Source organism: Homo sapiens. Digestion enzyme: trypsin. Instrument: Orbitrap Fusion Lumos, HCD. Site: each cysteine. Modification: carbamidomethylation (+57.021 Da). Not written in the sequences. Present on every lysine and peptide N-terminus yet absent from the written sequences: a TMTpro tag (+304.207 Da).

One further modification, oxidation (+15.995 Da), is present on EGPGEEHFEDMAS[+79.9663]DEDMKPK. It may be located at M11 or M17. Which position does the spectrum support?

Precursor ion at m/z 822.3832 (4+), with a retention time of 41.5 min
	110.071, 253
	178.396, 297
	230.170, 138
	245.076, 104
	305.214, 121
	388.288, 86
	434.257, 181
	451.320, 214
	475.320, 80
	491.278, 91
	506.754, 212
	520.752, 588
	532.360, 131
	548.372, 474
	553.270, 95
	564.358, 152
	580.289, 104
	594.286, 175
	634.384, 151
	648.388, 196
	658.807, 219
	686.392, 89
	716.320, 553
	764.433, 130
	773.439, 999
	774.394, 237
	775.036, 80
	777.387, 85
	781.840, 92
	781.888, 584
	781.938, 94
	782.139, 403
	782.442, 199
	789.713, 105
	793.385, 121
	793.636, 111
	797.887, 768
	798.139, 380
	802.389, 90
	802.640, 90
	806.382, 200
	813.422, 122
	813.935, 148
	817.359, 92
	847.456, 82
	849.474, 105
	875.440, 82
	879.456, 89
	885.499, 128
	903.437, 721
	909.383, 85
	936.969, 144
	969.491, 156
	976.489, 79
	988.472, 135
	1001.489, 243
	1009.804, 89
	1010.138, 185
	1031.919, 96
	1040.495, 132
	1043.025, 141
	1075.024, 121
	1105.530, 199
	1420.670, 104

Fits M17, not M11: y4^2 at 564.358, b11^2 at 781.840 and b12^2 at 817.359. The modification lies on M17, hence EGPGEEHFEDMAS[+79.9663]DEDM[+15.9949]KPK.

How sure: very strong
Ions assigned: 451.320 -> y1 +K | 548.372 -> y2 +P | 564.358 -> y4^2 +M[+15.9949]K | 686.392 -> y6^2 +ED | 434.257 -> b1 +E | 491.278 -> b2 +G | 774.394 -> b5 +PGE | 903.437 -> b6 +E | 1040.495 -> b7 +H | 520.752 -> b7^2 | 594.286 -> b8^2 +F | 658.807 -> b9^2 +E | 716.320 -> b10^2 +D | 781.840 -> b11^2 +M | 817.359 -> b12^2 +A | 532.360 -> y4-CH4SO^2 | 813.935 -> y9-H3PO4^2 | 879.456 -> y10-H3PO4^2 | 936.969 -> y11-H3PO4^2 | 1001.489 -> y12-H3PO4^2 | 1075.024 -> y13-H3PO4^2 | 909.383 -> b14-H3PO4^2 | 875.440 -> a6 | 797.887 -> parent-H3PO4^4 | 806.382 -> parent-CH4SO^4 | 245.076 -> int ED | 110.071 -> Imm-H | 305.214 -> cleaved tag | 798.139 -> parent-H3PO4^4 13C